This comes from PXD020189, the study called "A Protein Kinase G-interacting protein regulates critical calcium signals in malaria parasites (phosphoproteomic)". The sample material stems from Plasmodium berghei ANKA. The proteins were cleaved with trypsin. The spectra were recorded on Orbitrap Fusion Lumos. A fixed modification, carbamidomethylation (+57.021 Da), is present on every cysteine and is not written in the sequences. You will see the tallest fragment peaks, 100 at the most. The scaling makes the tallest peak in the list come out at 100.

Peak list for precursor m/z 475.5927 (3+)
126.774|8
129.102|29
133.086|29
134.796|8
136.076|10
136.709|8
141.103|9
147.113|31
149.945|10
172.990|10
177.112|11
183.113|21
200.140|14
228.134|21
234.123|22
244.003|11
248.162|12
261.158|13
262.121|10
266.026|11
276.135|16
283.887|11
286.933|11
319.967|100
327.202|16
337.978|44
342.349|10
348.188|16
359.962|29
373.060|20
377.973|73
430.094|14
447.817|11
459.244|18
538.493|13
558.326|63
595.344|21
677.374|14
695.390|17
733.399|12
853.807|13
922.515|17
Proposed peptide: INFQNIHPLSNK
Confidence: confident
Modifications: none
Precursor error: -0.6 ppm
Share of listed intensity explained: 27%
Organism: Plasmodium berghei
Marked peaks:
* 147.113 = y1
* 261.158 = y2
* 348.188 = y3
* 558.326 = y5
* 695.390 = y6
* 922.515 = y8
* 228.134 = b2
* 129.102 = y1-H2O
* 677.374 = y6-H2O
* 200.140 = a2